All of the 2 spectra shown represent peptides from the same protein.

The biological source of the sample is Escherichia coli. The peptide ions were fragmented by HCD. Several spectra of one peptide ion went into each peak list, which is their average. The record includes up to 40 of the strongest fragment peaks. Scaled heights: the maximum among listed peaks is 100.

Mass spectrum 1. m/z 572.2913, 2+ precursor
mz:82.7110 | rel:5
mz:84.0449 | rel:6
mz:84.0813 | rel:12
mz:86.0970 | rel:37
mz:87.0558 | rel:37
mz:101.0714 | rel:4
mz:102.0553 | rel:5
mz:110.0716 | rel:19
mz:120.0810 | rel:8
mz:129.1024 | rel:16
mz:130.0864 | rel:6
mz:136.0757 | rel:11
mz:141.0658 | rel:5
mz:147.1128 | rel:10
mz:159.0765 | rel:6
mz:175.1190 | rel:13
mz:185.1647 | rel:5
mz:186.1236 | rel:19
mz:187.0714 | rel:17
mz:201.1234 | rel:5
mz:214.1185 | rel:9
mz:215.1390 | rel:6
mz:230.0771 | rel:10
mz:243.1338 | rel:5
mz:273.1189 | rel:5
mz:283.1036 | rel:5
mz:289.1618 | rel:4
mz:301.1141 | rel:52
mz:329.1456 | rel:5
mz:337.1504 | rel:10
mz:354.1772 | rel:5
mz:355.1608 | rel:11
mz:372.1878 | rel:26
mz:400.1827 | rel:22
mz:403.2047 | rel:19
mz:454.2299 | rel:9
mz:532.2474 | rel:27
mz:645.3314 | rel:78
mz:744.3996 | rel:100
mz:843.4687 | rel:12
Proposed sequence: ADNVVLENGGR
Chance of being right: 99%
Alternative assignments: none
Ions assigned:
imm E-H2O	84.0449
imm L/I	86.0970
imm N	87.0558
imm E	102.0553
a2	159.0765
y1	175.1190
int(NV-CO)	186.1236
b2	187.0714
int(NV)	214.1185
int(LE-CO)	215.1390
int(DN)	230.0771
int(LE)	243.1338
a3	273.1189
b3-H2O	283.1036
y3	289.1618
b3	301.1141
int(DNV)	329.1456
a4	372.1878
b4	400.1827
y4	403.2047
y5	532.2474
y6	645.3314
y7	744.3996
y8	843.4687

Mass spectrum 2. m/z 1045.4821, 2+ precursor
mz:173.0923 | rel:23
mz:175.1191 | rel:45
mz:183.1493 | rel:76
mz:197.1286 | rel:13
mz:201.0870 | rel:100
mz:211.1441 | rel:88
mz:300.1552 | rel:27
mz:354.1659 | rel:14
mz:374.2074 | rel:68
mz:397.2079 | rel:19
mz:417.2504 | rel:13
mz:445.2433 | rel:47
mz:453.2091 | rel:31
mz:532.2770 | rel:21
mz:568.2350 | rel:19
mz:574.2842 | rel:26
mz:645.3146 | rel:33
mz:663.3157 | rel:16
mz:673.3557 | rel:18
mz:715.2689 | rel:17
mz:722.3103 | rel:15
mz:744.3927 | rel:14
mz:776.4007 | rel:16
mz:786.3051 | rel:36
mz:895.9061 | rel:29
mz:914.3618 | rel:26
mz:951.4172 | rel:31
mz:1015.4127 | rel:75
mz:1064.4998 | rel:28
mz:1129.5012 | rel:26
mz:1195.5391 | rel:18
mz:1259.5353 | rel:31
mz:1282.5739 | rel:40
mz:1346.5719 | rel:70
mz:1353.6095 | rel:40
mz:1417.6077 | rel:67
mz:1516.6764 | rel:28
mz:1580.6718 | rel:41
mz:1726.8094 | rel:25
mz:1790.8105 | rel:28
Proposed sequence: AEVPLYASMLTQAM[+15.9949]DYDR
Chance of being right: 99%
Alternative assignments: none
Ions assigned:
a2	173.0923
y1	175.1191
int(PL-CO)	183.1493
int(VP)	197.1286
b2	201.0870
int(PL)	211.1441
b3	300.1552
int(PLY)	374.2074
b4	397.2079
int(PLYA)	445.2433
y3	453.2091
int(PLYAS)	532.2770
y4	568.2350
int(PLYASM)	663.3157
b6	673.3557
y5	715.2689
y6-CH4SO	722.3103
b7	744.3927
y6	786.3051
y15++	895.9061
y7	914.3618
y8-CH4SO	951.4172
y8	1015.4127
y9-CH4SO	1064.4998
y10-CH4SO	1195.5391
y10	1259.5353
y11-CH4SO	1282.5739
y11	1346.5719
y12-CH4SO	1353.6095
y12	1417.6077
y13-CH4SO	1516.6764
y13	1580.6718
y15-CH4SO	1726.8094
y15	1790.8105

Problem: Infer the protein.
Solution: Antigen 43 (flu, P39180).

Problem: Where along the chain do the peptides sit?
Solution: ADNVVLENGGR (338-348), AEVPLYASMLTQAMDYDR (708-725).

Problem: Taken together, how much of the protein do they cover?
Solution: The coverage comes to 29 of 1039 residues, or 3%.